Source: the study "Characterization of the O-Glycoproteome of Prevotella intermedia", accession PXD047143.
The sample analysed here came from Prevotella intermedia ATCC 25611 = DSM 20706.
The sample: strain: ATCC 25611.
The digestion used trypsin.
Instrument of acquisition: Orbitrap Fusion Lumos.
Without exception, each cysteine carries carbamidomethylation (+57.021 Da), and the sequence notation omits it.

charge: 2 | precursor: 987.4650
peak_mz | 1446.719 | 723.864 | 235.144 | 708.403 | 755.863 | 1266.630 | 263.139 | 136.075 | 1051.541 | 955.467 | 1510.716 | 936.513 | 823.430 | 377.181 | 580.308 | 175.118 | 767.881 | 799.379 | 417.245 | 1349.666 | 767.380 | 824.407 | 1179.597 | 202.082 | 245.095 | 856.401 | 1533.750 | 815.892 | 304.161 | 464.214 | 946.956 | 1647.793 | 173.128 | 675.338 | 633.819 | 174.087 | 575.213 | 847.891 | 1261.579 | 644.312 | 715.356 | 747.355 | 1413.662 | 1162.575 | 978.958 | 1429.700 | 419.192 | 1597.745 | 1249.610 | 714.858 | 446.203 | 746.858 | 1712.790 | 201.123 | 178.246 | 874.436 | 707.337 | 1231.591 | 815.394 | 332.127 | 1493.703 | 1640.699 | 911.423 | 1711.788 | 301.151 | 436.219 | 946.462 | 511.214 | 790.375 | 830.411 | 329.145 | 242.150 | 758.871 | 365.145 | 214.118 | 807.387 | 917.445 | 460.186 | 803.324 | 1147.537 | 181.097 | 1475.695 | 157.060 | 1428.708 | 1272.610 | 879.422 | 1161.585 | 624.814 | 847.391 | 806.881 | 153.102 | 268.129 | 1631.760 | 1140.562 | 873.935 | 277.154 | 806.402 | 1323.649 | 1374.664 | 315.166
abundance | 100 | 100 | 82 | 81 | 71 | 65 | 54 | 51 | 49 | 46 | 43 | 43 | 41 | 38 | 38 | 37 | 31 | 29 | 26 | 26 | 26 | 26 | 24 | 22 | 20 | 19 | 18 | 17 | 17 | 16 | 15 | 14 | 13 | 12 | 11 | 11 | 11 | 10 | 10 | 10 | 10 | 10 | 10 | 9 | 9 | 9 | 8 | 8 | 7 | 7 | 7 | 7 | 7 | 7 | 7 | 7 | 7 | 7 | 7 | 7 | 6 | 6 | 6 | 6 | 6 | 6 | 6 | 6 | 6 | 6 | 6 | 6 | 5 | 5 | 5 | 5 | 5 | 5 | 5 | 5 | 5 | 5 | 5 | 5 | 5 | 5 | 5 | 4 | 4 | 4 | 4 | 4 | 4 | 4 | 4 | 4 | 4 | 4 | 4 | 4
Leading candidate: YVNSPM(+15.99)SQDIDKYIER - very high
Modifications: oxidation on M6 | Chemical formula: C85H132N22O30S | Precursor neutral mass: 1972.915 Da | Order not shown by the fragments: Y1-V2
Ions assigned:
| m/z | ion |
|---|---|
| 175.118 | y1 |
| 304.161 | y2 |
| 417.245 | y3 |
| 580.308 | y4 |
| 708.403 | y5 |
| 823.430 | y6 |
| 936.513 | y7 |
| 1051.541 | y8 |
| 1179.597 | y9 |
| 1266.630 | y10 |
| 633.819 | y10^2 |
| 1413.662 | y11 |
| 707.337 | y11^2 |
| 1510.716 | y12 |
| 755.863 | y12^2 |
| 1597.745 | y13 |
| 799.379 | y13^2 |
| 1711.788 | y14 |
| 856.401 | y14^2 |
| 263.139 | b2 |
| 377.181 | b3 |
| 464.214 | b4 |
| 806.402 | y6-17 |
| 1161.585 | y9-18 |
| 1162.575 | y9-17 |
| 1249.610 | y10-17 |
| 624.814 | y10-18^2 |
| 1349.666 | y11-64 |
| 675.338 | y11-64^2 |
| 1446.719 | y12-64 |
| 1493.703 | y12-17 |
| 723.864 | y12-64^2 |
| 746.858 | y12-18^2 |
| 747.355 | y12-17^2 |
| 1533.750 | y13-64 |
| 767.380 | y13-64^2 |
| 790.375 | y13-18^2 |
| 1647.793 | y14-64 |
| 847.391 | y14-18^2 |
| 847.891 | y14-17^2 |
| 446.203 | b4-18 |
| 235.144 | a2 |
| 436.219 | a4 |
| 955.467 | precursor-64^2 |
| 978.958 | precursor-17^2 |
| 174.087 | internal-NS-28 |
| 202.082 | internal-NS |
| 214.118 | internal-VN |
| 245.095 | internal-PM(+15.99) |
| 277.154 | internal-YI |
| 301.151 | internal-VNS |
| 332.127 | internal-SPM(+15.99) |
| 460.186 | internal-PM(+15.99)SQ |
| 575.213 | internal-PM(+15.99)SQD |
| 136.075 | imm. Y |
| 767.881 | y13-64^2 13C |
| 1712.790 | y14 13C |